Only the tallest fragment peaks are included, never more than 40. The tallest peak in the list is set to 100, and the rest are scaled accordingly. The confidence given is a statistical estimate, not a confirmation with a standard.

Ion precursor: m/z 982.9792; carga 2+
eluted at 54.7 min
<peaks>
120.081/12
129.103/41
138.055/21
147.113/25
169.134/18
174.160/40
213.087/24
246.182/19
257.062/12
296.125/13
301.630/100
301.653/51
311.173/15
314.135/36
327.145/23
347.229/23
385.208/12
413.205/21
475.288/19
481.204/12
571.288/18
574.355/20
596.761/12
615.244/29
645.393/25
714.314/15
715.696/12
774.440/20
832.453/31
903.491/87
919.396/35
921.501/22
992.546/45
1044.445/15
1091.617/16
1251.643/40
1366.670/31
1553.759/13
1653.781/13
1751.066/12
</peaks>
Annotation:
147.113: y1
246.182: y2
347.229: y3
475.288: y4
574.355: y5
645.393: y6
774.440: y7
921.501: y8
992.546: y9
1091.617: y10
1251.643: y11
1366.670: y12
1653.781: y14
413.205: b4
714.314: b6
1044.445: b9
129.103: y1-H2O
903.491: y8-H2O
169.134: a2
385.208: a4
213.087: PD internal
296.125: PDT-H2O internal
314.135: PDT internal
615.244: PDTWD internal
120.081: Imm-F
Putative peptide: VPDTWDC[Carbamidomethyl]VAFEAVQTVK 99%
PTMs: carbamidomethylation on C7 | Formula: C88H133N21O28S | Theoretical neutral mass: 1963.9350 Da | Precursor error: +4.5 ppm | Matched intensity: 61% | Backbone bonds with an ion: 14 of 16 | Measured neutral mass: 1963.944 Da

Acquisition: The material is from Xenopus laevis. Stage NF60 calvaria cleaned with collagenase/trypsin and dried, chondroitinase-treated, then extracted sequentially with 4 M guanidine (E1) and 0.5 M EDTA (E2). SP3 cleanup and trypsin digestion, reversed-phase nanoLC on UltiMate 3000 with Q Exactive HF-X, HCD. Sample conditions: material: calvaria bone (frontoparietal); time: stage NF60 (metamorphic tadpole). Peptides were generated by digestion with trypsin. The peptide ions were fragmented by HCD; the mass spectrometer was Q Exactive HF-X.